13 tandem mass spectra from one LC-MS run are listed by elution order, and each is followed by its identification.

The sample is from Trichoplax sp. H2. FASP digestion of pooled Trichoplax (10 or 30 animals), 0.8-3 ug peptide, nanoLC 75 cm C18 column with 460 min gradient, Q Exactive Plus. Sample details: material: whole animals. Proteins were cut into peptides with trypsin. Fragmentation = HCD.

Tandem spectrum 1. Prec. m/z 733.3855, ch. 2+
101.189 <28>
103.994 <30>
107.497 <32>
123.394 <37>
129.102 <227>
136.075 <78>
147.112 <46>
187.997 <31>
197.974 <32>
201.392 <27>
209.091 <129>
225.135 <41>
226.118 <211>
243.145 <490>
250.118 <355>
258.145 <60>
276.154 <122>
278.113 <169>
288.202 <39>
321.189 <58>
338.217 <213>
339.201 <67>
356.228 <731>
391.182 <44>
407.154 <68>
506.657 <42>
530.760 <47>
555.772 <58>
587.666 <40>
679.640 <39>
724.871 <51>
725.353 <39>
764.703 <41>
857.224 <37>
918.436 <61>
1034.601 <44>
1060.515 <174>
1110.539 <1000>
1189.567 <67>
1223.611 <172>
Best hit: KNLPEYQVAFEK, 0.90
Precursor neutral mass: 1464.756 Da
What each peak is: 1110.539 y9, 356.228 b3, 243.145 b2, 129.102 y1-H2O, 338.217 b3-H2O, 226.118 b2-NH3, 1223.611 y10, 276.154 y2, 136.075 Y immonium, 339.201 b3-NH3, 258.145 y2-H2O, 555.772 y9++, 724.871 precursor-NH3++, 147.112 y1, 225.135 b2-H2O

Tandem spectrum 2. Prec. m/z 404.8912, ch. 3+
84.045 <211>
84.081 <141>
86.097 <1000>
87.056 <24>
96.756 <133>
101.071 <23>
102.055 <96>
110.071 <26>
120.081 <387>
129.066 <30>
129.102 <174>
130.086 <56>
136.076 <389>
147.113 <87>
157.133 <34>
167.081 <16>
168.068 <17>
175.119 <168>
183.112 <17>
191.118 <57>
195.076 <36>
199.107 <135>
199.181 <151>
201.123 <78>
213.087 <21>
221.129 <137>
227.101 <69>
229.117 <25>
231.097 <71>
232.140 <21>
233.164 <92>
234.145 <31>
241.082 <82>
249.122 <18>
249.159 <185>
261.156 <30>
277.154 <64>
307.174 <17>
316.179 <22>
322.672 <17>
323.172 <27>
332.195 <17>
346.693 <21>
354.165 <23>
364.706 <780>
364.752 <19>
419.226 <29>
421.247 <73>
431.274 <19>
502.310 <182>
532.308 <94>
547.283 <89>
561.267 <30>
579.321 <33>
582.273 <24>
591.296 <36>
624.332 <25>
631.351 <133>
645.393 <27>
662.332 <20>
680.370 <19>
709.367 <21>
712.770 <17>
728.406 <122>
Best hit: EELLPEAQKR, 0.99
Precursor neutral mass: 1211.652 Da
What each peak is: 86.097 L/I immonium, 364.706 y6++, 84.045 E-H2O immonium, 502.310 y4, 175.119 y1, 84.081 K-NH3 immonium, 199.107 int(PE-CO), 631.351 y5, 728.406 y6, 102.055 a1, 241.082 b2-H2O, 421.247 y7++, 231.097 a2, 227.101 int(PE), 354.165 b3-H2O, 101.071 Q immonium, 316.179 y5++, 431.274 y3, 307.174 y5-H2O++

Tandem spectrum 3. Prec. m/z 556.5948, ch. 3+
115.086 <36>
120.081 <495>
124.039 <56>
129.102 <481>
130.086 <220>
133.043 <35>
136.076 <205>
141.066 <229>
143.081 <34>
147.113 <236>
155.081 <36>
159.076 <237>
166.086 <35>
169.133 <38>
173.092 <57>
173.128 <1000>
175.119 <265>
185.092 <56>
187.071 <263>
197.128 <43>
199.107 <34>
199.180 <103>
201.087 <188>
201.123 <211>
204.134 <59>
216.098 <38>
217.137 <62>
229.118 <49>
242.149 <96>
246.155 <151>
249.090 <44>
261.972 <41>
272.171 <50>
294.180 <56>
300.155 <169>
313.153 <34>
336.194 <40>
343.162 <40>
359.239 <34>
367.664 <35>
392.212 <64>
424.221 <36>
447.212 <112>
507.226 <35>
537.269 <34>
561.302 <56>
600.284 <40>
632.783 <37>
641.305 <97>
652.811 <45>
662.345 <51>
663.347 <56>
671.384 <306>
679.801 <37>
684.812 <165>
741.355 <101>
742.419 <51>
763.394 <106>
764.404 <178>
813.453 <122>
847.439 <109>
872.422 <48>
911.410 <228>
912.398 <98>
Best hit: GELSNTGHSFM(ox)VSTGK, 0.90
Precursor neutral mass: 1666.763 Da
What each peak is: 120.081 F immonium, 129.102 y1-H2O, 187.071 b2, 159.076 a2, 147.113 y1, 130.086 y1-NH3, 300.155 b3, 684.812 y13++, 741.355 y14++, 641.305 y12++, 392.212 y4, 204.134 y2, 872.422 y8, 652.811 y13-CH4SO++, 632.783 y12-NH3++, 507.226 b10-NH3++
Likely co-fragmented peptide: SIM(ox)TTSDIAR (2+, m/z 555.78): 175.119 y1, 201.123 b2, 246.155 y2, 359.239 y3, 561.302 y5, 662.345 y6, 763.394 y7

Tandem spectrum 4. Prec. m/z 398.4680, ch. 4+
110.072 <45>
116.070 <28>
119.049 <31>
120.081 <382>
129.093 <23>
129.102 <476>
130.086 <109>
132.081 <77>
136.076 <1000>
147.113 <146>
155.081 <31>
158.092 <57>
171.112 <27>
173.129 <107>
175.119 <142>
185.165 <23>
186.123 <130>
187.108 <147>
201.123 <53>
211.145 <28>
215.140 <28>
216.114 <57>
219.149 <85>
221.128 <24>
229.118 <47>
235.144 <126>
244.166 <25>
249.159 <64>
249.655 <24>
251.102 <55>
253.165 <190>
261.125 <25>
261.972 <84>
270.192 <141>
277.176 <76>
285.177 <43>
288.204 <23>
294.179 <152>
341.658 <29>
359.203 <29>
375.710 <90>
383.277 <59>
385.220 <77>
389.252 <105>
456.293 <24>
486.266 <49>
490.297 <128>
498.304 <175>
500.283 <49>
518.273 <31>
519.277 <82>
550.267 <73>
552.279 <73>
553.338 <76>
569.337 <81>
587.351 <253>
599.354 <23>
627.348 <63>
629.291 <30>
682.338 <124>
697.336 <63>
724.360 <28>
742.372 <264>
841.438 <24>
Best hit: IRIDEDVYPTGGKK, 0.99
Precursor neutral mass: 1589.843 Da
What each peak is: 136.076 Y immonium, 129.102 y1-H2O, 742.372 b6, 587.351 y6, 253.165 b2-NH3, 498.304 b4, 294.179 y6++, 147.113 y1, 270.192 b2, 186.123 int(GK), 490.297 y5, 130.086 y1-NH3, 389.252 y4, 375.710 y7++, 569.337 y6-H2O, 385.220 int(RID), 627.348 b5, 383.277 b3, 201.123 int(ID-CO), 229.118 int(ID), 285.177 y6-H2O++, 724.360 b6-H2O, 261.125 int(YP), 249.655 b4++, 841.438 b7, 599.354 a5

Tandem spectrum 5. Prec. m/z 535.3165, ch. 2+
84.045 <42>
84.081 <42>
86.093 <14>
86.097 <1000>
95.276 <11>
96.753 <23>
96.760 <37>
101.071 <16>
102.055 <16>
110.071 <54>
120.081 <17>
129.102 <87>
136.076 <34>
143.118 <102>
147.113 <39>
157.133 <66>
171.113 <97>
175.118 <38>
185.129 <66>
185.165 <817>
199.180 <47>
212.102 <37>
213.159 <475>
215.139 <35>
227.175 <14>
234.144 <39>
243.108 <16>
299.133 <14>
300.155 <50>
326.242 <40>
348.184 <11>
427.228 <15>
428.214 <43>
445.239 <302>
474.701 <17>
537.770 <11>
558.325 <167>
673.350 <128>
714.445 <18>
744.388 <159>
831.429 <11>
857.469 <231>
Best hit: VIIADLPNSK, 0.99
Precursor neutral mass: 1068.618 Da
What each peak is: 86.097 L/I immonium, 185.165 a2, 213.159 b2, 445.239 y4, 857.469 y8, 558.325 y5, 744.388 y7, 673.350 y6, 129.102 y1-H2O, 157.133 int(IA-CO), 185.129 int(IA), 300.155 int(IAD), 199.180 int(II-CO), 428.214 y4-NH3, 84.081 K-NH3 immonium, 326.242 b3, 234.144 y2, 147.113 y1, 212.102 int(PN), 427.228 y4-H2O, 227.175 int(II), 299.133 int(PNS), 348.184 y3

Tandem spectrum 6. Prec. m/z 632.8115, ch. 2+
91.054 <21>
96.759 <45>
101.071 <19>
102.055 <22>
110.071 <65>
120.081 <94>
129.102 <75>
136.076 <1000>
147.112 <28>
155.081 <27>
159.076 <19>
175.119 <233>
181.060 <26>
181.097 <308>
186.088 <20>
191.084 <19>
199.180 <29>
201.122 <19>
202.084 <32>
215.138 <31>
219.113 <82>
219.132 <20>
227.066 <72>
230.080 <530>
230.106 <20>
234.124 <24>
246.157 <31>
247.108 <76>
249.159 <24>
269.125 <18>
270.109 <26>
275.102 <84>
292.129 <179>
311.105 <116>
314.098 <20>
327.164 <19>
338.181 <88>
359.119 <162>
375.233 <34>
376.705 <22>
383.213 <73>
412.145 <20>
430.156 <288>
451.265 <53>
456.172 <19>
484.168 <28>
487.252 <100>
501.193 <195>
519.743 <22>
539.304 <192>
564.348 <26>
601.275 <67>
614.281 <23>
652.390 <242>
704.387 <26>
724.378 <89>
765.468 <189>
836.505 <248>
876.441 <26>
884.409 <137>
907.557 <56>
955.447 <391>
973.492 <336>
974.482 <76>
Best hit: YQPGDTLDSIR, 0.99
Precursor neutral mass: 1263.608 Da
What each peak is: 136.076 Y immonium, 973.492 y9, 175.119 y1, 292.129 b2, 487.252 y9++, 275.102 b2-NH3, 375.233 y3, 270.109 int(PGD), 704.387 y6, 876.441 y8, 101.071 Q immonium
Likely co-fragmented peptide: YM(ox)AC(cam)C(cam)LLYR (2+, m/z 633.28): 311.105 b2, 338.181 y2, 451.265 y3, 564.348 y4, 724.378 y5, 884.409 y6, 955.447 y7

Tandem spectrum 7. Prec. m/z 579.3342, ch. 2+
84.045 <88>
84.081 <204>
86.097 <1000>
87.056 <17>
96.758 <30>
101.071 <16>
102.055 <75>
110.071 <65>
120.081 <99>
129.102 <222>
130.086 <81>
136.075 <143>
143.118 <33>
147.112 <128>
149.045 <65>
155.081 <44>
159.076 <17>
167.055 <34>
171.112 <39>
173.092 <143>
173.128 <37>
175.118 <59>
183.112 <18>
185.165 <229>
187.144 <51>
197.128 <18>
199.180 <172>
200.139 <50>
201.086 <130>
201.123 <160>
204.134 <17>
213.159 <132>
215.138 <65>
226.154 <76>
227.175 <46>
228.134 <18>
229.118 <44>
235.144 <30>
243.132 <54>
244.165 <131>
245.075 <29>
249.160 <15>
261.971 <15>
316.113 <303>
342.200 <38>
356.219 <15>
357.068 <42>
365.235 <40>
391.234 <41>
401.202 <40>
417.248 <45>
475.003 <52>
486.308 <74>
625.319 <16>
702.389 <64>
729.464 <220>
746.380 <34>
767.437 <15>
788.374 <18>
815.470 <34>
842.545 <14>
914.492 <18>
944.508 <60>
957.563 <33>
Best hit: AEDIPKLFPK, 0.99
Precursor neutral mass: 1156.654 Da
What each peak is: 86.097 L/I immonium, 316.113 b3, 129.102 y1-H2O, 729.464 y6, 84.081 K-NH3 immonium, 201.123 int(DI-CO), 173.092 a2, 244.165 y2, 201.086 b2, 147.112 y1, 120.081 F immonium, 84.045 E-H2O immonium, 130.086 y1-NH3, 226.154 y2-H2O, 102.055 E immonium, 486.308 y4-H2O, 229.118 int(DI), 391.234 y3, 365.235 y6++, 957.563 y8, 245.075 int(ED), 914.492 b8, 767.437 b7, 842.545 y7

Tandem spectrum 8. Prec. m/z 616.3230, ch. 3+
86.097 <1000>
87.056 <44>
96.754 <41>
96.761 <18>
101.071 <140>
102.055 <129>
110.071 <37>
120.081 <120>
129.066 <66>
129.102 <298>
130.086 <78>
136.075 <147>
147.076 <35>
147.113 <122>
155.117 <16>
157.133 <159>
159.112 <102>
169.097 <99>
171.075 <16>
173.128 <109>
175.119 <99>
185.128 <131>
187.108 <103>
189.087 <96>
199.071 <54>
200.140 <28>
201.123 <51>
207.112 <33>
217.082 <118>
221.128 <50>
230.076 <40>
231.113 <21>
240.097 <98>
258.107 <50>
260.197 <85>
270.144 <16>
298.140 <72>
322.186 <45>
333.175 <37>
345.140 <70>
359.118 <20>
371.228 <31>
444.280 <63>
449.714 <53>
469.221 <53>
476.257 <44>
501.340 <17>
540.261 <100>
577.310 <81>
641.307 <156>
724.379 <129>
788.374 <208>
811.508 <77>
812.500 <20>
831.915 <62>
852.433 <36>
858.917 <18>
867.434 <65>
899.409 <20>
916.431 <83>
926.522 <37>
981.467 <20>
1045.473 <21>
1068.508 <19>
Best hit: IANDESYKDPVNIQIK, 0.90
Precursor neutral mass: 1845.947 Da
What each peak is: 86.097 L/I immonium, 129.102 y1-H2O, 157.133 a2, 136.075 Y immonium, 101.071 Q immonium, 185.128 b2, 102.055 E immonium, 147.113 y1, 260.197 y2, 130.086 y1-NH3, 811.508 y7, 867.434 y15++, 831.915 y14++, 87.056 N immonium, 926.522 y8, 371.228 y3-NH3, 359.118 int(NDE), 858.917 y15-NH3++, 501.340 y4
Likely co-fragmented peptide: VSEQFTAM(ox)FR (2+, m/z 616.29): 175.119 y1, 187.108 b2, 322.186 y2, 469.221 y3, 540.261 y4, 641.307 y5, 788.374 y6, 916.431 y7, 1045.473 y8

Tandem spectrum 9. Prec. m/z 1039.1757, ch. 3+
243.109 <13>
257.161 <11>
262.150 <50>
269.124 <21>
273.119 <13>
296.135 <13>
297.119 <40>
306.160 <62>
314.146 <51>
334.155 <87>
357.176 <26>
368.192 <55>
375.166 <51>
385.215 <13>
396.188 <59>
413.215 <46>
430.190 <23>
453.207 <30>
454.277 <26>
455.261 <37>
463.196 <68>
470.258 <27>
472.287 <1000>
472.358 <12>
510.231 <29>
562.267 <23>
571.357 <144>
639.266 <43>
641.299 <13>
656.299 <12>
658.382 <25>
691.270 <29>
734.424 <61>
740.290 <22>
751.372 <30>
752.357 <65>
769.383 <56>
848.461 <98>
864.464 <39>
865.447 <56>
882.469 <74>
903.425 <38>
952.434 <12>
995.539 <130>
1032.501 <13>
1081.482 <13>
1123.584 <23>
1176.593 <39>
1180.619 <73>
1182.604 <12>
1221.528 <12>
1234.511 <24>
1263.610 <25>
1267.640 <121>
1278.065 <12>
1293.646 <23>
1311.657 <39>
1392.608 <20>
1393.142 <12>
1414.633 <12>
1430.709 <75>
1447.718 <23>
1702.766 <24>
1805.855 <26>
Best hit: QGGAVGGELILGGSDPNYYSGQFNYVPLSR, 0.99
Precursor neutral mass: 3114.505 Da
What each peak is: 472.287 y4, 571.357 y5, 1267.640 y11, 848.461 y7, 1430.709 y12, 882.469 b10, 1180.619 y10, 752.357 b9-NH3, 734.424 y6, 396.188 b5-NH3, 769.383 b9, 865.447 b10-NH3, 314.146 b4, 375.166 int(PNY), 262.150 y2, 413.215 b5, 639.266 b8-NH3, 297.119 b4-NH3, 864.464 b10-H2O, 1311.657 b15, 455.261 y4-NH3, 751.372 b9-H2O, 453.207 b6-NH3, 510.231 b7-NH3, 357.176 int(GGEL), 454.277 y4-H2O, 1123.584 y9, 1293.646 b15-H2O, 243.109 b3, 273.119 int(SGQ), 296.135 b4-H2O, 656.299 b8

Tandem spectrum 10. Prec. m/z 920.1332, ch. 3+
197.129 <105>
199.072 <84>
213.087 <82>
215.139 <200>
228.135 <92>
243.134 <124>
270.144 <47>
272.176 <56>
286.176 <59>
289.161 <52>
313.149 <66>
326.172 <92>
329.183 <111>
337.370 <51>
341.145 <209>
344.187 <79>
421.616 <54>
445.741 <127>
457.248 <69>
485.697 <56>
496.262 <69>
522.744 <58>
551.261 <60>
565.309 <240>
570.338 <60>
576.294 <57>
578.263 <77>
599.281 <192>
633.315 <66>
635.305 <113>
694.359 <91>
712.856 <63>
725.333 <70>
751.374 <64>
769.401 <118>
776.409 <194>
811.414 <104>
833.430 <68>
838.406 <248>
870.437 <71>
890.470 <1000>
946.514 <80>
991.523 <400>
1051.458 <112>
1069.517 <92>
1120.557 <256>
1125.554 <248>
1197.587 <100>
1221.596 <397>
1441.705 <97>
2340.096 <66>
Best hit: IGVYNQHAADQLNLTETPVEYLNR, 0.90
Precursor neutral mass: 2757.378 Da
What each peak is: 890.470 y7, 991.523 y8, 1221.596 y10, 1120.557 y9, 565.309 y4, 215.139 int(LT), 776.409 y6-NH3, 599.281 b11++, 445.741 y7++, 769.401 b14++, 329.183 int(NLT), 197.129 int(PV), 811.414 b15-NH3++, 1197.587 b11, 228.135 int(LN), 1069.517 b10, 326.172 int(PVE), 694.359 y5, 496.262 y8++, 2340.096 b21-NH3, 712.856 b13++, 289.161 y2

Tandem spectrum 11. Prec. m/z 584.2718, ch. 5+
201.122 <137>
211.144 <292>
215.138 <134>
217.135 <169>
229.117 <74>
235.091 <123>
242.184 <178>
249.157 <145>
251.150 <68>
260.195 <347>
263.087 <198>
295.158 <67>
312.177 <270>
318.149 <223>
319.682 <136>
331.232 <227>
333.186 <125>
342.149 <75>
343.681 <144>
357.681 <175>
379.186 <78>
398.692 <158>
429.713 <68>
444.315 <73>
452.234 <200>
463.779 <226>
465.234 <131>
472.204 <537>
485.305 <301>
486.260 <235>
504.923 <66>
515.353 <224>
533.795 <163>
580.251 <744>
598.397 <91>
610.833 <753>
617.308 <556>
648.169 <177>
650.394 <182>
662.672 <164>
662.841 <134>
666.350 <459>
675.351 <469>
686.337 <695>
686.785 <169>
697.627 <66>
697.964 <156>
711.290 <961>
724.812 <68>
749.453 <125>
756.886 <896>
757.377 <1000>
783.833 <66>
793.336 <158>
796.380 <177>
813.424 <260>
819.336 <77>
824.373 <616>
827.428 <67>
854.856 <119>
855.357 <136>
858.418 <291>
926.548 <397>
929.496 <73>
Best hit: SKNVGMPIMMMLHSDGSGDATATIC(cam)HR, 0.90
Precursor neutral mass: 2916.323 Da
What each peak is: 757.377 y6, 686.337 y5, 617.308 b6, 472.204 y3, 858.418 y7, 312.177 y2, 486.260 b5, 357.681 b7++, 697.964 y19+++ isotope, 465.234 y8++, 379.186 y6++, 429.713 y7++, 827.428 b8, 783.833 y15-H2O++, 697.627 y19+++
Likely co-fragmented peptide: YRMEMLYEGPHDDALALAIK (4+, m/z 584.79): 260.195 y2, 331.232 y3, 444.315 y4, 515.353 y5, 580.251 b4, 711.290 b5, 824.373 b6

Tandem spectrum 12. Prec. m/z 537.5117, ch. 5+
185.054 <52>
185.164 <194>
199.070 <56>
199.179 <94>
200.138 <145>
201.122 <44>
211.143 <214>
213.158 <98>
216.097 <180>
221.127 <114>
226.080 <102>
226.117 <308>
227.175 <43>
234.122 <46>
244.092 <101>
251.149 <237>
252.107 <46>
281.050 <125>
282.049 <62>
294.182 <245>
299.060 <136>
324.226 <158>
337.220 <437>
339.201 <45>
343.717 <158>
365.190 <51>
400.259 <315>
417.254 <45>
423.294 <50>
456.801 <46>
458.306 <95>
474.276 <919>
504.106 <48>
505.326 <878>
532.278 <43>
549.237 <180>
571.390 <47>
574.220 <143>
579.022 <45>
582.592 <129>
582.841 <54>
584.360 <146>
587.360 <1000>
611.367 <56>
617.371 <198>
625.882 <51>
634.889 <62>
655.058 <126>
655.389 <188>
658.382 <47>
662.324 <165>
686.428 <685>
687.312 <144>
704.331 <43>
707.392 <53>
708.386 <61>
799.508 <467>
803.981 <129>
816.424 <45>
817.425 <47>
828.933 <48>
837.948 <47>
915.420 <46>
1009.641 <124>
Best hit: NELHNLLDKPQLTGTPILVLGNKR, 0.99
Precursor neutral mass: 2682.522 Da
What each peak is: 587.360 y5, 474.276 y4, 505.326 y9++, 686.428 y6, 799.508 y7, 337.220 y9+++, 400.259 y7++, 226.117 int(PQ), 294.182 y5++, 251.149 int(LH), 211.143 int(PI), 617.371 y17+++, 185.164 int(LV-CO), 655.389 y18+++ isotope, 216.097 a2, 324.226 int(PIL), 343.717 y6++, 584.360 y11++, 803.981 y15++, 655.058 y18+++, 1009.641 y9, 226.080 b2-H2O, 244.092 b2, 213.158 int(LV), 199.179 int(LL-CO), 634.889 y12++, 708.386 b12++, 365.190 int(LHN), 625.882 y12-H2O++, 423.294 int(PILV), 828.933 b15-H2O++, 817.425 b7-NH3, 837.948 b15++, 252.107 int(HN), 456.801 y8++, 339.201 int(PQL), 417.254 y3, 816.424 b7-H2O, 579.022 y16+++, 704.331 b6-NH3, 227.175 int(LL)

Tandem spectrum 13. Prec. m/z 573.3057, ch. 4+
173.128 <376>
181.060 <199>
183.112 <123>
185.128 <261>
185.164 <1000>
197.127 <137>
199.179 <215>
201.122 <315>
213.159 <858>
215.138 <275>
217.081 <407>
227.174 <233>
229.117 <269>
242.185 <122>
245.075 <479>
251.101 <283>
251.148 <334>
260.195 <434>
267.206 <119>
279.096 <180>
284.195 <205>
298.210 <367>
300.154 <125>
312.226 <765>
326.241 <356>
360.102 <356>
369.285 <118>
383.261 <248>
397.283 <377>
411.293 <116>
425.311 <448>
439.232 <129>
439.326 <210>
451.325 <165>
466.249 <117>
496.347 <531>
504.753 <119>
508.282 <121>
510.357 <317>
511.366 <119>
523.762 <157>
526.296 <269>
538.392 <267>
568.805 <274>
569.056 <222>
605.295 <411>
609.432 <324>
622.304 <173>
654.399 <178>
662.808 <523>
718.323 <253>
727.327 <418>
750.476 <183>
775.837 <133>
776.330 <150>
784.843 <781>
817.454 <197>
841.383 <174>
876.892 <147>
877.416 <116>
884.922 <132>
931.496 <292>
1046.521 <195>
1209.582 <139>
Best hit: LVVLLAIDEDYDNYKEHLK, 0.99
Precursor neutral mass: 2289.194 Da
What each peak is: 185.164 a2, 213.159 b2, 784.843 y12++, 312.226 b3, 662.808 y10++, 245.075 int(DE), 425.311 b4, 260.195 y2, 727.327 y11++, 605.295 y9++, 217.081 int(DE-CO), 298.210 int(LLA), 360.102 int(DED), 326.241 int(VLL), 251.148 int(HL), 609.432 b6, 201.122 int(ID-CO), 931.496 y7, 251.101 int(DY-CO), 568.805 precursor-H2O++++, 229.117 int(ID), 526.296 y4, 538.392 b5, 185.128 int(LA), 718.323 y11-H2O++, 227.174 int(LL), 569.056 precursor-H2O++++ isotope, 199.179 int(LL-CO), 817.454 y6, 1046.521 y8, 279.096 int(DY), 841.383 y13++, 523.762 y8++, 776.330 y12-NH3++, 876.892 y14++, 1209.582 y9, 775.837 y12-H2O++, 300.154 int(AID), 242.185 y2-H2O, 508.282 y4-H2O, 466.249 y7++, 411.293 int(LLAI)